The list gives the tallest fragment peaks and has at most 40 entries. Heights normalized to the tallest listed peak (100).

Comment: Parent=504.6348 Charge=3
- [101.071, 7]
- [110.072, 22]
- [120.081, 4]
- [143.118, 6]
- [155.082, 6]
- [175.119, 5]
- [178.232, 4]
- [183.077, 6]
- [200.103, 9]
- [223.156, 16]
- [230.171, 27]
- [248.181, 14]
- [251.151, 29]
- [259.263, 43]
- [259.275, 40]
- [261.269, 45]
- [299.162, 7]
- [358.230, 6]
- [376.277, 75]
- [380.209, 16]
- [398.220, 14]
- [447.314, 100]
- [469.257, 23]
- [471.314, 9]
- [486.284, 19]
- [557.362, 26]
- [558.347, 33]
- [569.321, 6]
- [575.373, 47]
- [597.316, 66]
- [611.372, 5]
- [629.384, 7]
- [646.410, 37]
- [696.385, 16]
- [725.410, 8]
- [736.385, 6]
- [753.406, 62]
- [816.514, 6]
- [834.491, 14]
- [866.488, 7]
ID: HLFAQVGLAQAK(tmt) (99%)
Formula: C67[13C]4H115N18[15N]O17 | Precursor error: +0.2 ppm | Intensity explained: 75% | Cleavages seen: 10 of 11 | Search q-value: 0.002 | Neutral mass: 1510.883 Da
Explained peaks: 376.277 y1, 447.314 y2, 575.373 y3, 646.410 y4, 816.514 y6, 251.151 b2, 398.220 b3, 469.257 b4, 597.316 b5, 299.162 b5++, 696.385 b6, 753.406 b7, 866.488 b8, 557.362 y3-H2O, 558.347 y3-NH3, 629.384 y4-NH3, 380.209 b3-H2O, 736.385 b7-NH3, 223.156 a2, 569.321 a5, 725.410 a7, 200.103 internal AQ, 101.071 imm. Q, 110.072 imm. H, 120.081 imm. F, 230.171 whole tag

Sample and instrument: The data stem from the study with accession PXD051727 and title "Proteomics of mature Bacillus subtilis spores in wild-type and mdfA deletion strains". Source species: Bacillus subtilis PY79. Sample details: strain: PY79; material: mature spores; extract: high pH reversed-phase peptide fraction; fraction: 6. The proteins had been digested by trypsin. The instrument used was Orbitrap Fusion.